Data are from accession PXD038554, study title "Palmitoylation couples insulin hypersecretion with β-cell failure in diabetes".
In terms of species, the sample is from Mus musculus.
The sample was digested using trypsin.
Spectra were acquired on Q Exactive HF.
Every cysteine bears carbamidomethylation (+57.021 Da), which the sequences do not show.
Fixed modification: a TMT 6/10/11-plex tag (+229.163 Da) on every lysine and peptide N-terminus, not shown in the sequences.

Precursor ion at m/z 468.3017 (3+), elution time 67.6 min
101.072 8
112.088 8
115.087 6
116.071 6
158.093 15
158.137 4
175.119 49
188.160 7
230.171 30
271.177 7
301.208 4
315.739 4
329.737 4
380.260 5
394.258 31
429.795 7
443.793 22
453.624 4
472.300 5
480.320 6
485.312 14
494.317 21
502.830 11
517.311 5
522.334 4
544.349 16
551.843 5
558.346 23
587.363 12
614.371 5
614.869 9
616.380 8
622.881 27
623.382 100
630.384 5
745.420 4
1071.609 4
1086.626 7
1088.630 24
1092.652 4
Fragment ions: 175.119 y1; 517.311 y4; 616.380 y5; 745.420 y6; 551.843 y7++; 301.208 b1; 329.737 b2++; 394.258 b3++; 443.793 b4++; 494.317 b5++; 558.346 b6++; 158.093 y1-NH3; 271.177 y2-NH3; 485.312 b5-H2O++; 101.072 Imm-Q; 112.088 Imm-R-NH3; 230.171 whole tag
Likeliest peptide: AKEVTQLR (0.99)
Modified residues: only the fixed ones
Formula: C56[13C]8H113N15[15N]2O17
Precursor mass error: +8.8 ppm
Matched intensity: 48%
Cleavages seen: 7 of 7
Protein match: Keratin, type I cytoskeletal 9 (KRT9, P35527)
Taxon: Homo sapiens
Neutral mass: 1401.883 Da
Stretches of unproven order: none